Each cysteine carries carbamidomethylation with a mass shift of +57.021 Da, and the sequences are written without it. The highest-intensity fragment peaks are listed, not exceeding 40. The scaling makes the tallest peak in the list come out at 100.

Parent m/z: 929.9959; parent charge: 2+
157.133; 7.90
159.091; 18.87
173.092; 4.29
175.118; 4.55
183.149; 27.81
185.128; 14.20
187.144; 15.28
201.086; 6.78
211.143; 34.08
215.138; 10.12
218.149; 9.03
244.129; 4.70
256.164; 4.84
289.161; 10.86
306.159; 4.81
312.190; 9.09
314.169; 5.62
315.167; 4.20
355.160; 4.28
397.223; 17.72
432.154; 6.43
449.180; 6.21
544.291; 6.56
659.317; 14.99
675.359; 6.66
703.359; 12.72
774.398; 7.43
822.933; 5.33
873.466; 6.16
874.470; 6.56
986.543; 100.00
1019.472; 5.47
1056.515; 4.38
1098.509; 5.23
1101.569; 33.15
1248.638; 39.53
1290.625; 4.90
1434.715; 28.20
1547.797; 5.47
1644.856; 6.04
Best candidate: TLPLWFDPTLCLIGGR
Confidence: confident
PTMs: only the fixed ones
Molecular formula: C87H135N21O22S
Monoisotopic mass: 1857.9811 Da
Share of listed intensity explained: 77%
Cleavages seen: 9 of 15
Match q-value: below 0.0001
Protein: Aldehyde dehydrogenase family protein (SPO0097, Q5LWQ0)
Species: Ruegeria pomeroyi
Residues whose order the peaks leave open: T1-L2, P8-L10, C11-I13
Fragment matches: y9 = 986.543, y11 = 1248.638, internal-LP = 211.143, y10 = 1101.569, y12 = 1434.715, internal-LP-CO = 183.149, immonium W = 159.091, internal-PLW = 397.223, a2 = 187.144, internal-PLWFD = 659.317, y3 = 289.161, b2 = 215.138, b3 = 312.190, y13++ = 774.398, y6 = 675.359, internal-PLWF = 544.291, internal-WFD = 449.180, y14 = 1644.856, y13 = 1547.797, y14++ = 822.933, y1 = 175.118

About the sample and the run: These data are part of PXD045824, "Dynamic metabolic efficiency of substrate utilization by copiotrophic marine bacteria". Species listed for the study: Alteromonas macleodii and Ruegeria pomeroyi DSS-3. The proteins were cleaved with trypsin. Analysis was carried out on Orbitrap Fusion.